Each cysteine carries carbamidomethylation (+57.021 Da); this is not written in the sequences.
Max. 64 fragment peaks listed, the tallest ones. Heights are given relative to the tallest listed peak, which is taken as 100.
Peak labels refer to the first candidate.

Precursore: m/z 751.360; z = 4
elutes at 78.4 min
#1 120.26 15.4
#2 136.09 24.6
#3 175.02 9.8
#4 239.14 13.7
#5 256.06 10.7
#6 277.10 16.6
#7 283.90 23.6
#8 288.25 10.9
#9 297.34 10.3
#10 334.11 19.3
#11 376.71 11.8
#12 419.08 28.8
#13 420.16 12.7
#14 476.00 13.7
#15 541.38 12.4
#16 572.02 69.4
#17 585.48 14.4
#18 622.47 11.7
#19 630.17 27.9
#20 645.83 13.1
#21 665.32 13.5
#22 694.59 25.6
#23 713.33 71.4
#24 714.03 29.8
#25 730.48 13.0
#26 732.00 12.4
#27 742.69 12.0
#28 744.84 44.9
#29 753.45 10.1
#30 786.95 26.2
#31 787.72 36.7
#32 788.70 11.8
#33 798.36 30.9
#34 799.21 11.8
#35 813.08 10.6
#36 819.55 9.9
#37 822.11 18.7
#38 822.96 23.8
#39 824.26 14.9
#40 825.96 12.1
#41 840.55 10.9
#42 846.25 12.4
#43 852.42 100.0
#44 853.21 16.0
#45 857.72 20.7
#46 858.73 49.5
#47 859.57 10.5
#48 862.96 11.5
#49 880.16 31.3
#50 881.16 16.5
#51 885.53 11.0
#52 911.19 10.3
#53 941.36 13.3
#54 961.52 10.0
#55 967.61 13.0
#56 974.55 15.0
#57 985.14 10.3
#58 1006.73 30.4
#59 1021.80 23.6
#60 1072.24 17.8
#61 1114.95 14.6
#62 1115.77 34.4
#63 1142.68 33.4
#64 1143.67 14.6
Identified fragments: y1+ +R at 175.02, y2+ +L at 288.25, y7+ at 885.53, y9+ +PC at 1142.68, y9++ at 572.02, y11++ +PW at 713.33, y13++ +GL at 798.36, y14++ +Y at 880.16, y15++ +Y at 961.52, b3+ +APK at 297.34, b7+ at 753.45, b8+ +V at 852.42, b11++ +GGD at 541.38, b23+++ at 862.96, imm Y at 136.09, y9+ isotope at 1143.67
Best hit: APKDDPEVGGDYYGLPWPCWGKPELR - 99%
Modifications: only the fixed ones; Molecular formula: C138H196N34O40S; Theoretical neutral mass: 3001.4069 Da; Precursor neutral mass: 3001.411 Da; Order not shown by the fragments: A1-K3, D4-E7, G9-D11, G14-L15, P16-W17, P18-C19, W20-P23

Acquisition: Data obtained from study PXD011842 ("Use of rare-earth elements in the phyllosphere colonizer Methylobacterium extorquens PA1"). The sample derives from Methylorubrum extorquens PA1. Sample details: strain: PA1; material: bacterial cells. Proteolysis: trypsin. Note that the data were acquired on Orbitrap Fusion with HCD fragmentation. Fragments were measured at unit resolution, so match them within 0.5 m/z.